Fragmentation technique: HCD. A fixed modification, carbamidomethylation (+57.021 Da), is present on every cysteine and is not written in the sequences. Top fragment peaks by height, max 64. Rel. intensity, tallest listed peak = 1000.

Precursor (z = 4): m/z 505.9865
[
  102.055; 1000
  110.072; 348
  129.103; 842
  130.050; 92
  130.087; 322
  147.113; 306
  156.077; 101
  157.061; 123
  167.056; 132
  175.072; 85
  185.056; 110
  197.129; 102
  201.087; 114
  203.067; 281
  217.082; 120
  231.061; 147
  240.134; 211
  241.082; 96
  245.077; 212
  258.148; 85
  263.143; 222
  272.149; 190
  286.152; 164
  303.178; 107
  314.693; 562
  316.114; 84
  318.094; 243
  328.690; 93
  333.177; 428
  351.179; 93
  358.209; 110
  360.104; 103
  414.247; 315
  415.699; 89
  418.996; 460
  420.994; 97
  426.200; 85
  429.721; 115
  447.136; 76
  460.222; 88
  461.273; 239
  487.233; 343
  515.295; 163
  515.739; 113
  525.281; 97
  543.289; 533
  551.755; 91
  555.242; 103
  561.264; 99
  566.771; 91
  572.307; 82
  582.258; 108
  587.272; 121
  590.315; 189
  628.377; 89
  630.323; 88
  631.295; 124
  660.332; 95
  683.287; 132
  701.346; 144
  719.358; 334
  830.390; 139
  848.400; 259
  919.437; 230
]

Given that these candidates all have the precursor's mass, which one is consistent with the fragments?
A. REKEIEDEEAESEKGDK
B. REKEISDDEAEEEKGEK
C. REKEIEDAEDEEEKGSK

Option B. Matched b and y ions by option: 8 for A, 19 for B and 7 for C.

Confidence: 99%
Annotated peaks: 102.055 [E immonium], 129.103 [y1-H2O], 130.087 [y1-NH3], 147.113 [y1], 175.072 [internal-SD-CO], 185.056 [internal-SD-H2O], 201.087 [internal-EA], 203.067 [internal-SD], 217.082 [internal-DE-CO], 231.061 [internal-DD], 245.077 [internal-DE], 258.148 [y2-H2O], 263.143 [b4-H2O^2], 272.149 [b4^2], 286.152 [b2], 316.114 [internal-DEA], 318.094 [internal-SDD], 328.690 [b5^2], 333.177 [y3], 351.179 [y6-H2O^2], 360.104 [internal-DDE], 414.247 [b3], 415.699 [y7-H2O^2], 429.721 [b7^2], 447.136 [internal-SDDE], 460.222 [y8^2], 461.273 [y4], 487.233 [b8^2], 515.295 [a4], 515.739 [y9-H2O^2], 525.281 [b4-H2O], 543.289 [b4], 551.755 [b9^2], 572.307 [y5-H2O], 582.258 [y10^2], 587.272 [b10^2], 590.315 [y5], 683.287 [y12^2], 701.346 [y6-H2O], 719.358 [y6], 830.390 [y7-H2O], 848.400 [y7], 919.437 [y8]